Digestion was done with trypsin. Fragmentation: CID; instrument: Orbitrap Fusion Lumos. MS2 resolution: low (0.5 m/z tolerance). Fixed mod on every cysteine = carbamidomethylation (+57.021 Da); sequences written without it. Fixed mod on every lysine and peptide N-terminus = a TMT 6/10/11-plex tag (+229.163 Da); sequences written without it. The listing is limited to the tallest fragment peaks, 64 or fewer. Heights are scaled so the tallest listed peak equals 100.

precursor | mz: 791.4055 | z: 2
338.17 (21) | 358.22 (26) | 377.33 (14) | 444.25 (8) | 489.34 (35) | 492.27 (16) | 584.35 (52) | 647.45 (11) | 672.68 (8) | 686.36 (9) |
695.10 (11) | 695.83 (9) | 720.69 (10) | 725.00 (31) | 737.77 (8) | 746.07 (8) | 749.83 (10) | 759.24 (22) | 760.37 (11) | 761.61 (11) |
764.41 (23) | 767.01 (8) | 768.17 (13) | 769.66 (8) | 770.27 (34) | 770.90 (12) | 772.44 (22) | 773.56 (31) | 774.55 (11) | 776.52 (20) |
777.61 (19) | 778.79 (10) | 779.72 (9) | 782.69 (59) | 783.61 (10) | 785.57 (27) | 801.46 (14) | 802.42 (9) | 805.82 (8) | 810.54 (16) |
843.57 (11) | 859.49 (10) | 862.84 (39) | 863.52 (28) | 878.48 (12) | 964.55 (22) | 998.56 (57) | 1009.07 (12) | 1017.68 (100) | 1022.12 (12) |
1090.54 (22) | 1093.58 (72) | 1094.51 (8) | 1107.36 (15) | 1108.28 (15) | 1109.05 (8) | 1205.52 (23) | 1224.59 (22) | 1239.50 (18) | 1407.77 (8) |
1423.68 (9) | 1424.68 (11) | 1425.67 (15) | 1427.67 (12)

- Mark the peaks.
  - y5, 584.35
- y7 +PE, 810.54
- y9 +PW, 1093.58
- y10 +M, 1224.59
- b1 +Q, 358.22
- b2 +M, 489.34
- b4 +PW, 772.44
- b6 +PE, 998.56
- b10, 1407.77
- precursor-H2O++, 782.69
- y9 M+1, 1094.51

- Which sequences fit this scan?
  QMPWPEPQSPR (99%)

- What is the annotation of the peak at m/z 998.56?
  Identity of m/z 998.56: b6 - the first 6 residues (QMPWPE), charge 1+.